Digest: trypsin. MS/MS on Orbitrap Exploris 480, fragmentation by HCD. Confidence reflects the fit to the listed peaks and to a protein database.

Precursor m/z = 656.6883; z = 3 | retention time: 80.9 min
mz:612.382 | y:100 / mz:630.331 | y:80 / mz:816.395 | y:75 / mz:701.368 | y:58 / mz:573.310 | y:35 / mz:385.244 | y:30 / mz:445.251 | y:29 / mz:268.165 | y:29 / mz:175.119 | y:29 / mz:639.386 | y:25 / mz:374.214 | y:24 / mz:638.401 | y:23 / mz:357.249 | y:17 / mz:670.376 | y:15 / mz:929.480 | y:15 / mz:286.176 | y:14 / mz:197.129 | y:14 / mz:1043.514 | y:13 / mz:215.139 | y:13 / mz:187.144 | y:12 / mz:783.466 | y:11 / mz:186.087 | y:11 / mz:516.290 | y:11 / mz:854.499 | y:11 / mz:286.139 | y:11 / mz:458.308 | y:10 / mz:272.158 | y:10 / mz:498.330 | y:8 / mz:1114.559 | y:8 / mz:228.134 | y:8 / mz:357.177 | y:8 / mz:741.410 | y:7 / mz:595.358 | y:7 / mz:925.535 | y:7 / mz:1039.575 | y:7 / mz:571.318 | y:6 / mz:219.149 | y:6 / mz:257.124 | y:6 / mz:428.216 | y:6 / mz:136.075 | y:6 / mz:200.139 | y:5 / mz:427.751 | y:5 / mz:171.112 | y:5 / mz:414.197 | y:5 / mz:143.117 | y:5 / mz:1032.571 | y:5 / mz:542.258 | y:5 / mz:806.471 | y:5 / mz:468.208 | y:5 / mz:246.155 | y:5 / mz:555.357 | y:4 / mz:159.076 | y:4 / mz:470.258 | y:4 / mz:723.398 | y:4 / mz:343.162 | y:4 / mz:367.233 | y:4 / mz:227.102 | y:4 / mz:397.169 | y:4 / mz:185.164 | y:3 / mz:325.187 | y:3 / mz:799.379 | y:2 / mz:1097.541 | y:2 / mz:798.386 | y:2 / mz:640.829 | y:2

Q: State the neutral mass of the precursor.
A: Mass (neutral) 1967.043 Da, computed as (m/z − 1.00728) × 3.

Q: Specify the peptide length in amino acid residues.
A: Residues: 22.

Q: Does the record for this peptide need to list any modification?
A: Nope.

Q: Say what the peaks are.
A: 175.119: y1, 246.155: y2, 374.214: y4, 445.251: y5, 516.290: y6, 573.310: y7, 630.331: y8, 701.368: y9, 816.395: y10, 929.480: y11, 1043.514: y12, 1114.559: y13, 215.139: b2, 286.176: b3, 385.244: b4, 498.330: b5, 670.376: b7, 783.466: b8, 854.499: b9, 925.535: b10, 1039.575: b11, 798.386: y10-H2O, 1097.541: y13-NH3, 197.129: b2-H2O, 268.165: b3-H2O, 367.233: b4-H2O, 187.144: a2, 357.249: a4, 143.117: AV-CO internal, 171.112: AV internal, 186.087: AN internal, 200.139: NL-CO internal, 228.134: NL internal, 257.124: AAN internal, 272.158: TAV internal, 286.139: IGD internal, 343.162: NLD internal, 357.177: GDLA internal, 414.197: ANLD internal

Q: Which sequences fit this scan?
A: ITAVIGDLAANLDAGGAAGAAR (confidence 0.99)

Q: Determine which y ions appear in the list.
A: y1, y2, y4, y5, y6, y7, y8, y9, y10, y11, y12 and y13.

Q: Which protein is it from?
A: Arginine biosynthesis bifunctional protein ArgJ (argJ, A1B590), residues 188 to 209.

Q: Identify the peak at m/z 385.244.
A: m/z 385.244 corresponds to b4, i.e. the first 4 residues (ITAV), charge 1+.